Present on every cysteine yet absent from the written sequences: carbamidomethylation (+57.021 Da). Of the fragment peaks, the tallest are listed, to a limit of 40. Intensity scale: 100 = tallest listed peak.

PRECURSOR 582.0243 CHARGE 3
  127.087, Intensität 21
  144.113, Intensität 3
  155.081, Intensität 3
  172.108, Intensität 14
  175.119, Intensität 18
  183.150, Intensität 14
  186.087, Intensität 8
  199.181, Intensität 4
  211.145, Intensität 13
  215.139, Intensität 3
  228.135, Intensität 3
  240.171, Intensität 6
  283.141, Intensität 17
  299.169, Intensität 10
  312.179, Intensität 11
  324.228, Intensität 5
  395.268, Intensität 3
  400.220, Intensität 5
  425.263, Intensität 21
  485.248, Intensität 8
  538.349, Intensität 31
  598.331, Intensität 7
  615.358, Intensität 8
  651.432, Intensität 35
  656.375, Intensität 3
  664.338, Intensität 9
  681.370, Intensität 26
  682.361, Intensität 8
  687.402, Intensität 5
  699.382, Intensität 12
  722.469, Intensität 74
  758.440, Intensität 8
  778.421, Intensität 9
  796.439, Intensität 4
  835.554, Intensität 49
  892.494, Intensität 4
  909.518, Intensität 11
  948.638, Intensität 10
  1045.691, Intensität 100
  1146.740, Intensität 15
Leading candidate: (+43.01)-KQANLTPLLAILLHR (0.90)
PTMs: carbamylation on the N-terminus | Formula: C79H138N24O20 | Calculated monoisotopic mass: 1743.0519 Da | Precursor mass error: -0.5 ppm | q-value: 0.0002 | Source protein: DNA-binding protein YbiB (ybiB, A0A7H8UJ02) | Residues: 93-107 | Order taken from the database: Q2-N4
Peak annotations: y9 at 1045.691, y6 at 722.469, y7 at 835.554, y5 at 651.432, y4 at 538.349, b6-H2O at 681.370, y3 at 425.263, y1 at 175.119, b2-NH3 at 283.141, y10 at 1146.740, b1 at 172.108, int(PL-CO) at 183.150, int(PL) at 211.145, b6 at 699.382, y2 at 312.179, b8 at 909.518, y8 at 948.638, b7-H2O at 778.421, b4 at 485.248, int(AN) at 186.087, b5 at 598.331, int(ANLT) at 400.220, int(PLL) at 324.228, b7 at 796.439, b8-NH3 at 892.494, int(NL) at 228.135, int(LT) at 215.139, a1 at 144.113, int(PLLA) at 395.268

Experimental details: The sample was prepared from Enterobacter cloacae. Conditions of this sample: strain: ATCC 23355; material: cell lysate; extract: streptavidin enrichment of click-labelled proteins. The sample was digested using trypsin. Analysis was carried out on Q Exactive Plus. Charge deconvolution was applied to those fragments whose charge was readable.